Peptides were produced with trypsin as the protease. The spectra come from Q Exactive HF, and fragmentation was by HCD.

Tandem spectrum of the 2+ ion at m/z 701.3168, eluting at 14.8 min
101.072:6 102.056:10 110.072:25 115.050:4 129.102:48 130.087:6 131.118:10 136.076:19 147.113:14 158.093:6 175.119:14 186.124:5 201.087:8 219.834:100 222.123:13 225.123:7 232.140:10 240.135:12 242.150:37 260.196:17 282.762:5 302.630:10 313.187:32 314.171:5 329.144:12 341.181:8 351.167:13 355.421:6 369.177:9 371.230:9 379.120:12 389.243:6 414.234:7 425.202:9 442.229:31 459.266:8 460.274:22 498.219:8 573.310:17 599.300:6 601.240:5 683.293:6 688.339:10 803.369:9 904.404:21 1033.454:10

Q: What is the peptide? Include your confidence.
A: [Gln->pyro-Glu]-QKEETDDNNIGR
Match confidence: 99%

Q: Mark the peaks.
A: y8+ = 904.404, y5+ = 573.310, y1+ = 175.119, b3-H2O+ = 351.167, b2-H2O+ = 222.123, b2+ = 240.135, imm. E = 102.056, y9+ = 1033.454, y2+ = 232.140, y6+ = 688.339, b3+ = 369.177, y7+ = 803.369, b4+ = 498.219, a3+ = 341.181, y4+ = 459.266, y1-NH3+ = 158.093, imm. Q = 101.072

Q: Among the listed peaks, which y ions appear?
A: y1, y2, y4, y5, y6, y7, y8 and y9.

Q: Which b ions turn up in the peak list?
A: b2, b3 and b4.

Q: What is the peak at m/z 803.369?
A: The ion at m/z 803.369 is y7+, corresponding to the last 7 residues (DDNNIGR), charge 1+.